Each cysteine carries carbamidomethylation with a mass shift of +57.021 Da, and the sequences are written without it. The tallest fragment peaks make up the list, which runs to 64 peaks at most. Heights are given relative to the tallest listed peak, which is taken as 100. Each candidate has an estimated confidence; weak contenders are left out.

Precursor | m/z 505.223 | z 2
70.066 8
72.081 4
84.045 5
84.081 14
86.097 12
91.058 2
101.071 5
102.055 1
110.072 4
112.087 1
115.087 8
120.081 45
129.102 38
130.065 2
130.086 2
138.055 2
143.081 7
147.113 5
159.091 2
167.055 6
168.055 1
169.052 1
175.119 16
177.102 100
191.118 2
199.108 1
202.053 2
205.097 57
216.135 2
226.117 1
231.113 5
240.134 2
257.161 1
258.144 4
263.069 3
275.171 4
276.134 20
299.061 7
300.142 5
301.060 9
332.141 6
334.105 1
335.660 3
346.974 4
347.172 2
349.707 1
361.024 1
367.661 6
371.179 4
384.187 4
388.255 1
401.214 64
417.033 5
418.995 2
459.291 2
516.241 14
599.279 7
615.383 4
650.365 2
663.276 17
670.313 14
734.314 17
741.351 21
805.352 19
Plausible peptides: {"GFAAM(ox)DPER": "99%"}
Modified residues: oxidation on M5; Monoisotopic mass: 1008.4335 Da; Explained intensity: 74%; Cleavages seen: 6 of 8; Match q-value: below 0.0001; Protein match: General stress protein GsiB (CCNA_01236, A0A0H3C7G4); Taxon: Caulobacter vibrioides; Observed mass: 1008.431 Da; Order not fixed by the main ion series: G1-F2, P7-E8
Fragment matches: 70.066 [immonium P]; 84.045 [immonium E-18]; 102.055 [immonium E]; 112.087 [immonium R-17]; 115.087 [internal-AA-28]; 120.081 [immonium F]; 143.081 [internal-AA]; 175.119 [y1]; 177.102 [a2]; 205.097 [b2]; 263.069 [internal-M(ox)D]; 276.134 [b3]; 300.142 [y5-64^2]; 332.141 [y5^2]; 334.105 [internal-AM(ox)D]; 335.660 [y6-64^2]; 347.172 [b4]; 367.661 [y6^2]; 384.187 [y3-17]; 401.214 [y3]; 516.241 [y4]; 599.279 [y5-64]; 663.276 [y5]; 670.313 [y6-64]; 734.314 [y6]; 741.351 [y7-64]; 805.352 [y7]

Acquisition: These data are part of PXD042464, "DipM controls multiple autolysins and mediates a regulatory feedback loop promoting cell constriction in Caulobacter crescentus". The analysed material came from Caulobacter vibrioides. Recorded for this sample: strain: NA1000 derivative; material: cells; extract: anti-FLAG co-immunoprecipitation after formaldehyde crosslinking. The proteins were cleaved with trypsin. The instrument in this experiment was Q Exactive Plus; ions were fragmented by HCD.